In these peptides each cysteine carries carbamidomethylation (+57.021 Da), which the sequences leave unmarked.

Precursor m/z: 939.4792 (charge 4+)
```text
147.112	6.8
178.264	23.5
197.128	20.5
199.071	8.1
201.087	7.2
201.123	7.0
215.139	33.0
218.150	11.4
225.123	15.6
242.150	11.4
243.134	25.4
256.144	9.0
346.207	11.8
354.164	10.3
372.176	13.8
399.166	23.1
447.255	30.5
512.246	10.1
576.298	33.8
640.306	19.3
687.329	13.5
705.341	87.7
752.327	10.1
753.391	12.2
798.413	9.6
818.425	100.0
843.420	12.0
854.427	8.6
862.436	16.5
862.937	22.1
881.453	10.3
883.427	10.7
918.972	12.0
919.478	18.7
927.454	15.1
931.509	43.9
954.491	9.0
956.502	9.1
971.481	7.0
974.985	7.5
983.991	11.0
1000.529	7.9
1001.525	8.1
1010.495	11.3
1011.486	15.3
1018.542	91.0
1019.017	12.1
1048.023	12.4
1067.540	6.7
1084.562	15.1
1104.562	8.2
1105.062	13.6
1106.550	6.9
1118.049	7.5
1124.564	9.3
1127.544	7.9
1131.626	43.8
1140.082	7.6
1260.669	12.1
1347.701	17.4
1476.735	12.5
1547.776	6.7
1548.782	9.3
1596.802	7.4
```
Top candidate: ELEPWDLQLQEKESQIQLAESELSLLEETQAK
Match confidence: secure
Modifications: none; Chemical formula: C164H264N40O60; Share of listed intensity explained: 76%; Protein's organism: Saccharomyces cerevisiae; Observed mass: 3753.888 Da; Order not fixed by the main ion series: E1-L2, P4-L7, Q10-Q15
Matched peaks: 147.112 -> y1; 218.150 -> y2; 346.207 -> y3; 447.255 -> y4; 576.298 -> y5; 705.341 -> y6; 818.425 -> y7; 931.509 -> y8; 1018.542 -> y9; 1131.626 -> y10; 1260.669 -> y11; 1347.701 -> y12; 1476.735 -> y13; 1547.776 -> y14; 243.134 -> b2; 372.176 -> b3; 883.427 -> b7; 1011.486 -> b8; 1124.564 -> b9; 927.454 -> b15++; 983.991 -> b16++; 1048.023 -> b17++; 1104.562 -> b18++; 1140.082 -> b19++; 201.123 -> y2-NH3; 687.329 -> y6-H2O; 1000.529 -> y9-H2O; 225.123 -> b2-H2O; 354.164 -> b3-H2O; 752.327 -> b6-H2O; 1106.550 -> b9-H2O; 974.985 -> b16-H2O++; 215.139 -> a2; 201.087 -> internal AE; 242.150 -> internal LQ; 399.166 -> internal PWD; 640.306 -> internal PWDLQ; 753.391 -> internal PWDLQL; 1001.525 -> y9-H2O isotope; 1105.062 -> b18++ isotope; 1548.782 -> y14 isotope

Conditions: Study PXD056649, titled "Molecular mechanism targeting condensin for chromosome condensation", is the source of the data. organism=Saccharomyces cerevisiae. Conditions of this sample: material: recombinant full-length Sgo1 with condensin holo-complex; treatment: BS3 crosslinking; extract: gel band, GluC then trypsin digest. The digestion used trypsin. Data acquired on Orbitrap Fusion Lumos.